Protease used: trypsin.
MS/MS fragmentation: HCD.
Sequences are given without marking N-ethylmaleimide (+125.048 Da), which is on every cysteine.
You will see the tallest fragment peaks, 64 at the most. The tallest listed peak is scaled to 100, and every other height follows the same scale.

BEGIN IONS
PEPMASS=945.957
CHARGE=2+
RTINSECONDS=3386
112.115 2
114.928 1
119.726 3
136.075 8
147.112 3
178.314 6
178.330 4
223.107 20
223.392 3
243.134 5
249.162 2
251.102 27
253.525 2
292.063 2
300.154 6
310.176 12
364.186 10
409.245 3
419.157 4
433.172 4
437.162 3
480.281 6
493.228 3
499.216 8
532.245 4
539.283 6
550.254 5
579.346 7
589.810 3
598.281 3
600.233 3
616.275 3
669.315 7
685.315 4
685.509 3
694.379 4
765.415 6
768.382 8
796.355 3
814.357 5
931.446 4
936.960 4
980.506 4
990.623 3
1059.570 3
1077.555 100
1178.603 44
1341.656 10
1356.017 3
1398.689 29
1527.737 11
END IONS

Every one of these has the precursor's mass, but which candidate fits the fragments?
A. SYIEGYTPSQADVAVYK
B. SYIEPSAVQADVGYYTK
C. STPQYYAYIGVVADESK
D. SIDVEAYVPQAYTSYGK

The answer is SYIEGYTPSQADVAVYK, option A.

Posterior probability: 99%
Fragment matches: imm(Y) = 136.08 | y1 = 147.11 | a2 = 223.11 | internal IE = 243.13 | b2 = 251.10 | internal IEG = 300.15 | y2 = 310.18 | b3 = 364.19 | y3 = 409.25 | y4 = 480.28 | b4 = 493.23 | internal PSQAD = 499.22 | b5-H2O = 532.25 | y10 2+ = 539.28 | b5 = 550.25 | y5 = 579.35 | y11 2+ = 589.81 | internal PSQADV = 598.28 | y6 = 694.38 | y7 = 765.42 | b7-H2O = 796.36 | b7 = 814.36 | precursor-H2O 2+ = 936.96 | y9 = 980.51 | y10 = 1077.56 | y11 = 1178.60 | y12 = 1341.66 | y13 = 1398.69 | y14 = 1527.74